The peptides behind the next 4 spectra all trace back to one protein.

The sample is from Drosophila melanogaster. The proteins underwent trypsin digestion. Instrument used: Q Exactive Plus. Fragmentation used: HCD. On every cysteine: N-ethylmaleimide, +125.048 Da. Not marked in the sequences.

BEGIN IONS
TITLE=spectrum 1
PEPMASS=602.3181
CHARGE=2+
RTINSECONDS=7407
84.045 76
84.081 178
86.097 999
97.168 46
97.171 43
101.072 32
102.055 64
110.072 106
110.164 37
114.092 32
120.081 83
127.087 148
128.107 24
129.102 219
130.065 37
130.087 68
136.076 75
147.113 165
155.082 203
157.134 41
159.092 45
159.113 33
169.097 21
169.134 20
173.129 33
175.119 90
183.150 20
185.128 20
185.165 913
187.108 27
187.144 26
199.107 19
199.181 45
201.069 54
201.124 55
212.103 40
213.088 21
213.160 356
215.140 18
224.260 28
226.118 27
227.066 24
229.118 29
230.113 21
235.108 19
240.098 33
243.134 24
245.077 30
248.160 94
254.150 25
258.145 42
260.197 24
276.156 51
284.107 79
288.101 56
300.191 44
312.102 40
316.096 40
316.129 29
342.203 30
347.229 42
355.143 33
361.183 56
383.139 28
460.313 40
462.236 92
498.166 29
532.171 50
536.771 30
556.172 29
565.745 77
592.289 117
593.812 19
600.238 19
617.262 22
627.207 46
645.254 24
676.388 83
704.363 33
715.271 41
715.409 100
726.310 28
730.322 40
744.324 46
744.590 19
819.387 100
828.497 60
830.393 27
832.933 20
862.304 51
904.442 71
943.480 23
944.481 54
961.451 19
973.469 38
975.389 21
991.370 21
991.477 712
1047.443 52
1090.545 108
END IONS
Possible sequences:
1) LVSCTDLVTK (0.99)
Matched peaks:
- imm(L/I), 86.10
- a2, 185.17
- y8, 991.48
- b2, 213.16
- y1-H2O, 129.10
- imm(K-NH3), 84.08
- y1, 147.11
- y9, 1090.55
- y2, 248.16
- y6, 676.39
- y7, 904.44
- y1-NH3, 130.09
- internal-SC-CO, 288.10
- internal-VT, 201.12
- internal-SCTD, 532.17
- b6, 744.32
- b3, 300.19
- y3, 347.23
- internal-SC, 316.10
- y4, 460.31
- y8-H2O, 973.47
- internal-VT-CO, 173.13
- internal-VS-CO, 159.11
- y9-H2O^2, 536.77
- internal-DL, 229.12
- b6-H2O, 726.31
- internal-VS, 187.11
- internal-VS-H2O, 169.10

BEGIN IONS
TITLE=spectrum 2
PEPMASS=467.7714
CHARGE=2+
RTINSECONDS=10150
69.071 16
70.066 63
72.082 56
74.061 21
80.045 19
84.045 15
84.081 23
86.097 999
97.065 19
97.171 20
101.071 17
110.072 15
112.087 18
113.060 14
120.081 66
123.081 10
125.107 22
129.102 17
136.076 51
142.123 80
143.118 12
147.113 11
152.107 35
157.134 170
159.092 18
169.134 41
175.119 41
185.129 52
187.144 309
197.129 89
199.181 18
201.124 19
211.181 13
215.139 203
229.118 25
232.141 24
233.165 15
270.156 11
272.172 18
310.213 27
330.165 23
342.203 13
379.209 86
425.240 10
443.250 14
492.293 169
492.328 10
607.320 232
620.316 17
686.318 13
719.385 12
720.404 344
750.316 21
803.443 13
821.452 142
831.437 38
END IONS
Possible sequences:
1) LTLDLFGR (0.99)
Matched peaks:
- imm(L/I), 86.10
- y6, 720.40
- a2, 187.14
- y5, 607.32
- b2, 215.14
- y4, 492.29
- y7, 821.45
- b2-H2O, 197.13
- y3, 379.21
- imm(F), 120.08
- y1, 175.12
- b3-H2O, 310.21
- internal-LD, 229.12
- y2, 232.14
- internal-TLD, 330.17
- imm(T), 74.06
- internal-LD-CO, 201.12
- imm(R-NH3), 112.09
- b4, 443.25
- y7-H2O, 803.44
- internal-LDL, 342.20
- b4-H2O, 425.24

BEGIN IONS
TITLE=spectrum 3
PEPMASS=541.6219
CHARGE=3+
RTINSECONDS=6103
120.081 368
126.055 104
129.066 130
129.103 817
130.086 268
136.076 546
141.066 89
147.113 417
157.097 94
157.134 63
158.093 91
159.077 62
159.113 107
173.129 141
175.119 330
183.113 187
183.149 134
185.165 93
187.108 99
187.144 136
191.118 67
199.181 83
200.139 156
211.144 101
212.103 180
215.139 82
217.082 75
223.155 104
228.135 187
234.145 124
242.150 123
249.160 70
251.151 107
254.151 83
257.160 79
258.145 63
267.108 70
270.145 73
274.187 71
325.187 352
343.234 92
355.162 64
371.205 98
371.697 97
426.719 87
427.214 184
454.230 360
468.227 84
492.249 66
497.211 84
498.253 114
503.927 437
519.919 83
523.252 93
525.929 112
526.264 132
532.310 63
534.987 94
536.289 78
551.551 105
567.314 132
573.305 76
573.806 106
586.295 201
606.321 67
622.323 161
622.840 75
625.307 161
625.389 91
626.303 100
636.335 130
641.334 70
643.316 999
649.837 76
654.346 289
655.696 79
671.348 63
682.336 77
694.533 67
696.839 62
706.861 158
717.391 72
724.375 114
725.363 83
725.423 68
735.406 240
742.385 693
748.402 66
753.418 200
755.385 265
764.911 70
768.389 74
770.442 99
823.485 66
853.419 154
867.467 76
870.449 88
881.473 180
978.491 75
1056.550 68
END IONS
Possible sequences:
1) IPNLESVQVGTNHSK (0.99)
Matched peaks:
- y6, 643.32
- y1-H2O, 129.10
- y7, 742.39
- y14^3, 503.93
- y1, 147.11
- internal-PNLE, 454.23
- b3, 325.19
- b6, 654.35
- y1-NH3, 130.09
- y14^2, 755.39
- b7-H2O, 735.41
- y5, 586.30
- b7, 753.42
- internal-NL, 228.14
- y8-NH3^2, 427.21
- internal-PN, 212.10
- b8, 881.47
- y6-H2O, 625.31
- y13^2, 706.86
- internal-NL-CO, 200.14
- y8-NH3, 853.42
- a2, 183.15
- b5, 567.31
- b6-H2O, 636.34
- y2, 234.15
- y7-H2O, 724.38
- internal-SV-CO, 159.11
- b2, 211.14
- internal-SV, 187.11
- y3, 371.21
- y7^2, 371.70
- internal-VG, 157.10
- internal-GT-H2O, 141.07
- y8, 870.45
- y8-H2O^2, 426.72
- y7-NH3, 725.36
- y12^2, 649.84
- internal-ES, 217.08
- y10, 1056.55
- a7, 725.42
- internal-VGT, 258.15
- internal-GT, 159.08

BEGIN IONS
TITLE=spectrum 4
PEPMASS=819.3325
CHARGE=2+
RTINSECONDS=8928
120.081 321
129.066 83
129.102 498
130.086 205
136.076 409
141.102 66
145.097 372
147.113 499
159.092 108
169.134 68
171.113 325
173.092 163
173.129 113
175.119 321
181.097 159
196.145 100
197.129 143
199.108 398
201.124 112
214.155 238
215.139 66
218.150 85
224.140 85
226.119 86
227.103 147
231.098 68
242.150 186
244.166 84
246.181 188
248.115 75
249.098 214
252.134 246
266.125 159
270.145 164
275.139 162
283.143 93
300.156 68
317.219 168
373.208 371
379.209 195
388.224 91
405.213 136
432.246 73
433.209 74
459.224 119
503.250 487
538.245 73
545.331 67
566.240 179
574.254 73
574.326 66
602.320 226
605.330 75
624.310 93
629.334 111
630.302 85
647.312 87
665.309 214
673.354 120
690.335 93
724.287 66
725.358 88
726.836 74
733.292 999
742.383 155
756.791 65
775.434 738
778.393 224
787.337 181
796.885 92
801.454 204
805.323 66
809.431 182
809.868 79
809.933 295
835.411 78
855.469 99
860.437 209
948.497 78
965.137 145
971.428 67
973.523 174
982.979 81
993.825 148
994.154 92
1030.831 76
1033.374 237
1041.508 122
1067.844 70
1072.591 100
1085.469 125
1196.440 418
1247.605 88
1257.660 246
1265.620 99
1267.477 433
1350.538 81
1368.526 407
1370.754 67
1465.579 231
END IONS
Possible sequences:
1) TAPTAYCDCWEK (0.99)
Matched peaks:
- y10^2, 733.29
- y1, 147.11
- y1-H2O, 129.10
- y8, 1267.48
- y7, 1196.44
- imm(Y), 136.08
- y9, 1368.53
- a2, 145.10
- b3-H2O, 252.13
- y6, 1033.37
- y10, 1465.58
- y1-NH3, 130.09
- a3, 242.15
- b3, 270.15
- b2, 173.09
- imm(W), 159.09
- internal-PTAY, 433.21
- y5, 805.32
- y10-H2O^2, 724.29

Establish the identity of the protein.
E3 ubiquitin-protein ligase hyd (hyd, P51592).